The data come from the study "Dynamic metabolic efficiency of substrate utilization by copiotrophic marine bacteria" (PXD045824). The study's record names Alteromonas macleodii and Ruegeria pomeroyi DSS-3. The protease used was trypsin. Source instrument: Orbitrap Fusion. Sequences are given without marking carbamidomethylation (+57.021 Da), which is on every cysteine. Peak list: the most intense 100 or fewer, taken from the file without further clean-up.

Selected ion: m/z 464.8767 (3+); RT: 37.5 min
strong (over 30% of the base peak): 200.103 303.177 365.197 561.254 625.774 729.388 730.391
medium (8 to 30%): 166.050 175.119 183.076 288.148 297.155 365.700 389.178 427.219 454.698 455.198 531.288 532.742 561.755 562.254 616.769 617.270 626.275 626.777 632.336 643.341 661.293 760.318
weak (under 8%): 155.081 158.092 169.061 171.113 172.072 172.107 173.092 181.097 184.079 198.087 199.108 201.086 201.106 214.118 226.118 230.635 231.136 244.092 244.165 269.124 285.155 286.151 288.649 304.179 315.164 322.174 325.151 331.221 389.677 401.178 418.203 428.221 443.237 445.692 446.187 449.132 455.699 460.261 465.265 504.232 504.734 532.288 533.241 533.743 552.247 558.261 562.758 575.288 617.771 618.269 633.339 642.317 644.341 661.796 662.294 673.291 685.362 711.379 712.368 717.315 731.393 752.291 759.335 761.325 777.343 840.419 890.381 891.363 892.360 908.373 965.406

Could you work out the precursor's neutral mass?
The m/z less the proton mass (1.00728), all multiplied by 3, is 1391.608 Da.

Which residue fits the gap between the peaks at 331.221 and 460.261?
Delta = 129.040; match: glutamate (E) (residue mass 129.043).

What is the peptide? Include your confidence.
{"AAEGGVMSDDERR": "99%"}

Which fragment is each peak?
y1-NH3 at 158.092, y1 at 175.119, internal-GGV at 214.118, y3^2 at 230.635, y3^2 13C at 231.136, internal-EGG at 244.092, y4^2 at 288.148, y4^2 13C at 288.649, y2 at 331.221, y6^2 at 389.178, y6^2 13C at 389.677, internal-DER at 401.178, y3-NH3 at 443.237, y7-H2O^2 at 445.692, y7-NH3^2 at 446.187, internal-MSDD at 449.132, y7^2 at 454.698, y7^2 13C at 455.198, y7^2 13C2 at 455.699, y3 at 460.261, y8^2 at 504.232, y8^2 13C at 504.734, y9^2 at 532.742, y9^2 13C at 533.241, y9^2 13C2 at 533.743, y10-H2O^2 at 552.247, y4-NH3 at 558.261, y10^2 at 561.254, y10^2 13C at 561.755, y10^2 13C2 at 562.254, y10^2 13C3 at 562.758, y4 at 575.288, y11-H2O^2 at 616.769, y11-H2O^2 13C at 617.270, y11-H2O^2 13C2 at 617.771, y11-H2O^2 13C3 at 618.269, y11^2 at 625.774, y11^2 13C at 626.275, y11^2 13C2 at 626.777, y12^2 at 661.293, y12^2 13C at 661.796, y12^2 13C2 at 662.294, y5-NH3 at 673.291, y6-H2O at 759.335, y6-NH3 at 760.318, y6-NH3 13C at 761.325, y6 at 777.343, y7-H2O at 890.381, y7-NH3 at 891.363, y7-NH3 13C at 892.360
Likely co-fragmented peptide: AQPTLDQR [z=2] - b2 at 200.103, b3 at 297.155, y2 at 303.177, y3 at 418.203, y4 at 531.288, y5 at 632.336, y6 at 729.388